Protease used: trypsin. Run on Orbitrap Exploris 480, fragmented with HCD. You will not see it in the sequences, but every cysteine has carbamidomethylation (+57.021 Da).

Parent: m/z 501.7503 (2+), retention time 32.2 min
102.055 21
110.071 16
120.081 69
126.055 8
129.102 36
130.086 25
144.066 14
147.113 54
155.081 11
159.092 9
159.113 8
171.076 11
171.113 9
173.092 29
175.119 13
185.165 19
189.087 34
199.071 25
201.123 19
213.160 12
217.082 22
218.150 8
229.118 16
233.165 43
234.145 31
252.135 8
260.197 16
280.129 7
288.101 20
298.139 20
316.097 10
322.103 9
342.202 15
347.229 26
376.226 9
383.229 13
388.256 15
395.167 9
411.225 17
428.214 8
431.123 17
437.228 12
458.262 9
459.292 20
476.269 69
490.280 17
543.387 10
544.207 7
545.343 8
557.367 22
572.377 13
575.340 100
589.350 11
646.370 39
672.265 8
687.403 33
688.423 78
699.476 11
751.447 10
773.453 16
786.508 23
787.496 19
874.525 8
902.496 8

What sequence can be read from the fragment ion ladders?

A precursor at m/z 501.7503 with charge 2+ means a neutral mass of 1001.486 Da.

y ions, from the C-terminus, starting at water plus a proton (19.018):
y1 147.113: +128.095 = K
y2 260.197: +113.084 = L/I
y 388.256: +128.059 = a gap that may be Q, or A + G (this step gives no order)
y 459.292: +71.036 = A
y 572.377: +113.085 = L/I
y 687.403: +115.026 = D
Remainder from the last y ion to MH+: 315.09 = unidentified residues

b series, N-terminal residue first, counted from a proton (1.007):
b 316.097: +315.090 = unidentified residues
b 431.123: +115.026 = D
b 544.207: +113.084 = L/I
b 672.265: +128.058 = a gap that may be Q, or A + G (this step gives no order)
From the last b ion to the whole peptide (MH+ - H2O): 312.22 = a mass that would fit R + R

Across the two ladders, b 672.265 to the complement of y 388.256: 57.02 = G
Across the two ladders, b 672.265 to the complement of y 260.197: 71.04 = A

The steps fix (315.090 Da)DLAGALK, where a mass stands for residues that they leave open. Read L as L or I.

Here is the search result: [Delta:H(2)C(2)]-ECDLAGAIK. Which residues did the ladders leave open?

- [Delta:H(2)C(2)]-EC[Carbamidomethyl]: calculated 315.089, observed 315.090
Whole peptide: calculated 1001.485 Da, measured 1001.486.

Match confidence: good, 90%
Annotation:
Imm-E 102.055
y1-H2O 129.102
y1-NH3 130.086
y1 147.113
y2 260.197
a2 288.101
b2 316.097
y4 388.256
b3 431.123
y5 459.292
b4 544.207
y6 572.377
b6 672.265
y7 687.403